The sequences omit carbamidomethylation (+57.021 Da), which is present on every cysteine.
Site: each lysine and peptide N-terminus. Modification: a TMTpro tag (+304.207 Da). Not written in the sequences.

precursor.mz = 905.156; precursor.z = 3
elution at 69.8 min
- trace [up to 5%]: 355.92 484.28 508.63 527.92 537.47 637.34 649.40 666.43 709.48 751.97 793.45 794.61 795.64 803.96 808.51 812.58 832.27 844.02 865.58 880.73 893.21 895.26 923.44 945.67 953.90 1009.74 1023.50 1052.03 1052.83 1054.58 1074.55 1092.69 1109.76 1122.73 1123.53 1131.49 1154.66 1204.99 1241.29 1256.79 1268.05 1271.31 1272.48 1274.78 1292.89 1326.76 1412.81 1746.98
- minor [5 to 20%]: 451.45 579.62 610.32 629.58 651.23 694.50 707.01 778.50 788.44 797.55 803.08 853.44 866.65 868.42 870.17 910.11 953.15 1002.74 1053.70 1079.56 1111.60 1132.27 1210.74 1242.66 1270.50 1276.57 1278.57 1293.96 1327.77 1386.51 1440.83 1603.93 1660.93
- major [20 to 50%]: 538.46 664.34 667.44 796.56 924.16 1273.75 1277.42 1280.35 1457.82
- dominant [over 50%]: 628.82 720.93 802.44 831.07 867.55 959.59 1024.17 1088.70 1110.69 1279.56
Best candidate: TKESSDALYGWAEESK 0.99
Molecular formula: C102[13C]21H192N22[15N]6O39; Explained intensity: 54%; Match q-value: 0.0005; From protein: Phosphoserine aminotransferase (serC, A0A5P2AQN7); Protein positions: 277-292; Precursor neutral mass: 2712.446 Da; Order not fixed by the main ion series: K2-E3, S4-D6
Annotation:
mz,ion
451.45,y1
538.46,y2
637.34,y8++
664.34,b7++
667.44,y3
720.93,b8++
796.56,y4
797.55,y4 13C
802.44,b9++
867.55,y5
868.42,y5 13C
924.16,b11++
959.59,b12++
1024.17,b13++
1053.70,y6
1054.58,y6 13C
1088.70,b14++
1092.69,y7-H2O
1110.69,y7
1111.60,y7 13C
1132.27,b15++
1154.66,y15++
1256.79,b6
1273.75,y8
1274.78,y8 13C
1327.77,b7
1440.83,b8 or y10-NH3
1457.82,y10
1603.93,b9
1660.93,b10
1746.98,y13

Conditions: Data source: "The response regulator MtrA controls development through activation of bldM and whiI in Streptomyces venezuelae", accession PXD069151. Sample: Streptomyces venezuelae. The study asks how the response regulator MtrA controls development in Streptomyces venezuelae, whose deletion mutant is bald on R2YE but sporulates on MYM agar. Wild-type and mtrA deletion strains were grown on MYM or R2YE (without glucose) agar and compared by TMT-multiplexed proteomics. Sample details: strain: NRRL B-65442; material: mycelium from agar colonies; time: 5 days; mixed channels: wild type and mtrA deletion, each on MYM agar and R2YE agar; genome: NZ_CP018074.1. The proteins had been digested by trypsin. Data were collected with CID fragmentation on Orbitrap Eclipse. Fragment m/z values are accurate only to about 0.5.